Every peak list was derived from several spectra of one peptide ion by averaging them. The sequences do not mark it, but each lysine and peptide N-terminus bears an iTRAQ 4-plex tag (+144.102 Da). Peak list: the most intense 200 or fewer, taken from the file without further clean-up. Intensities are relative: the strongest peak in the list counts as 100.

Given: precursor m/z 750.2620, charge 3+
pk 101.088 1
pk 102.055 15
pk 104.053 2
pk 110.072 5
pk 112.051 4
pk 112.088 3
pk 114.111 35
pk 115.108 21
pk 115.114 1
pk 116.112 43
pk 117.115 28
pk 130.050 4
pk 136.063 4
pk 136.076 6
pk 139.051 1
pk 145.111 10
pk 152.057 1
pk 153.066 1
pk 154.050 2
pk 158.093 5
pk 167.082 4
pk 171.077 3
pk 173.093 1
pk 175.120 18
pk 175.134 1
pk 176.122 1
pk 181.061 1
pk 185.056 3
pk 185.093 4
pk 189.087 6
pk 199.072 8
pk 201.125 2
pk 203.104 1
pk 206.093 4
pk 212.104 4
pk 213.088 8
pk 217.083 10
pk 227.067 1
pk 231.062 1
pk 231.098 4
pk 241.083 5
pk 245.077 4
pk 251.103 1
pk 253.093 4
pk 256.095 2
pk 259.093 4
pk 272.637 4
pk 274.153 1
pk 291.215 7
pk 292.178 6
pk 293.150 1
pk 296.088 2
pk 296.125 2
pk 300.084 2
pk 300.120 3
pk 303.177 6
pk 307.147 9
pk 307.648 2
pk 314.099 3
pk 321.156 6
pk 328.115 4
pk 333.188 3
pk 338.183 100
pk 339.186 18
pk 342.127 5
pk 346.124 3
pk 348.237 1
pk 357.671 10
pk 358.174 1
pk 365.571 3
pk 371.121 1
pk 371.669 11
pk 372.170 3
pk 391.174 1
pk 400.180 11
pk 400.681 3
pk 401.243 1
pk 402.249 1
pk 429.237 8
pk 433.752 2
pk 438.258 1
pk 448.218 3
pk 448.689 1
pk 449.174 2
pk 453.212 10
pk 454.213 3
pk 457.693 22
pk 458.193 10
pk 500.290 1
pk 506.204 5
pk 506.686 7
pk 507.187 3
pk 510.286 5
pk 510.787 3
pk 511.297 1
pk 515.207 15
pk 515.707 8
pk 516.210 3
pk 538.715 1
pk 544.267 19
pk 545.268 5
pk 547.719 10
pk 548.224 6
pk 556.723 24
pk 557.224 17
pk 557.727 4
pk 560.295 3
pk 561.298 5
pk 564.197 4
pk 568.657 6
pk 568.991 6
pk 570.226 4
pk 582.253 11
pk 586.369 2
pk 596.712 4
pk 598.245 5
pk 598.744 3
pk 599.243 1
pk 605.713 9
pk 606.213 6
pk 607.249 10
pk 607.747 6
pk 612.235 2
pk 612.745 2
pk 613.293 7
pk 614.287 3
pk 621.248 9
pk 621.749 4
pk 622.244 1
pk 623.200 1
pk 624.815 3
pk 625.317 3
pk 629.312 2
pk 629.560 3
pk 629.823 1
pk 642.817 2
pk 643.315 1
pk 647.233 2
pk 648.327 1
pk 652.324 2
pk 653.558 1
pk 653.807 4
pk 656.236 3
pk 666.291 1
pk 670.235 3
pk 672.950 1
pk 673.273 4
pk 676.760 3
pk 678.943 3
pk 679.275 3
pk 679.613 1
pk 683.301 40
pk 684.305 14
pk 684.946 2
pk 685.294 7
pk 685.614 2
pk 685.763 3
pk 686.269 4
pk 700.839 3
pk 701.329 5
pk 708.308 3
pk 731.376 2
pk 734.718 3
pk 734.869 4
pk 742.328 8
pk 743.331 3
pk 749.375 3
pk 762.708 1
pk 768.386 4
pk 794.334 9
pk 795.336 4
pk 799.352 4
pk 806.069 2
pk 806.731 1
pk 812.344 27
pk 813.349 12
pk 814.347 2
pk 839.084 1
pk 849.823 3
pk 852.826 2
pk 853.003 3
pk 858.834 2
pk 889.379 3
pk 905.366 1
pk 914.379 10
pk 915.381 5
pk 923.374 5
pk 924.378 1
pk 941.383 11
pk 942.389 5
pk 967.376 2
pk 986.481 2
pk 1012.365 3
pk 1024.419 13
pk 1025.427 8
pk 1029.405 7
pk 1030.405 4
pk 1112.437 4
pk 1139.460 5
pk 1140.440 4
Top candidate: FHDS[Phospho]EGDDT[Phospho]EETEDYR (99%)
Modifications: phosphorylation on S4 and phosphorylation on T9
Theoretical neutral mass: 2247.7640 Da
Share of listed intensity explained: 66%
Bonds covered: 13 of 15
Peak assignments:
m/z 102.06: immonium E
m/z 110.07: immonium H
m/z 112.09: immonium R-NH3
m/z 114.11: tag reporter
m/z 115.11: tag reporter
m/z 115.11: tag reporter
m/z 116.11: tag reporter
m/z 117.12: tag reporter
m/z 136.08: immonium Y
m/z 145.11: intact tag
m/z 158.09: y1-NH3
m/z 175.12: y1
m/z 176.12: y1 iso1
m/z 203.10: int ET-CO
m/z 213.09: int ET-H2O
m/z 217.08: int ED-CO
m/z 227.07: int ED-H2O
m/z 231.06: int DD
m/z 231.10: int ET
m/z 241.08: int EE-H2O
m/z 245.08: int ED
m/z 253.09: int HD
m/z 259.09: int EE
m/z 272.64: b3²⁺
m/z 292.18: b1
m/z 307.15: b4-H3PO4²⁺
m/z 307.65: b4-H3PO4²⁺ iso1
m/z 321.16: y2-NH3
m/z 328.12: int TED-H2O
m/z 338.18: y2
m/z 339.19: y2 iso1
m/z 346.12: int TED
m/z 371.67: b5-H3PO4²⁺
m/z 372.17: b5-H3PO4²⁺ iso1
m/z 400.18: b6-H3PO4²⁺
m/z 400.68: b6-H3PO4²⁺ iso1
m/z 401.24: a2
m/z 429.24: b2
m/z 449.17: b6²⁺
m/z 453.21: y3
m/z 454.21: y3 iso1
m/z 457.69: b7-H3PO4²⁺
m/z 458.19: b7-H3PO4²⁺ iso1
m/z 506.69: b7²⁺
m/z 507.19: b7²⁺ iso1
m/z 515.21: b8-H3PO4²⁺
m/z 515.71: b8-H3PO4²⁺ iso1
m/z 516.21: b8-H3PO4²⁺ iso2
m/z 544.27: b3
m/z 545.27: b3 iso1
m/z 564.20: b8²⁺
m/z 570.23: y9-H3PO4²⁺
m/z 582.25: y4
m/z 605.71: b9-H3PO4²⁺
m/z 606.21: b9-H3PO4²⁺ iso1
m/z 613.29: b4-H3PO4
m/z 614.29: b4-H3PO4 iso1
m/z 670.24: b10-H3PO4²⁺
m/z 683.30: y5
m/z 684.31: y5 iso1
m/z 742.33: b5-H3PO4
m/z 743.33: b5-H3PO4 iso1
m/z 794.33: y6-H2O
m/z 795.34: y6-H2O iso1
m/z 799.35: b6-H3PO4
m/z 812.34: y6
m/z 813.35: y6 iso1
m/z 814.35: y6 iso2
m/z 914.38: b7-H3PO4
m/z 915.38: b7-H3PO4 iso1
m/z 923.37: y7-H2O
m/z 924.38: y7-H2O iso1
m/z 941.38: y7
m/z 942.39: y7 iso1
m/z 1012.37: b7
m/z 1024.42: y8-H3PO4
m/z 1025.43: y8-H3PO4 iso1
m/z 1029.41: b8-H3PO4
m/z 1030.41: b8-H3PO4 iso1
m/z 1139.46: y9-H3PO4

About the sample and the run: The sample originates from Mus musculus. These are HCD spectra.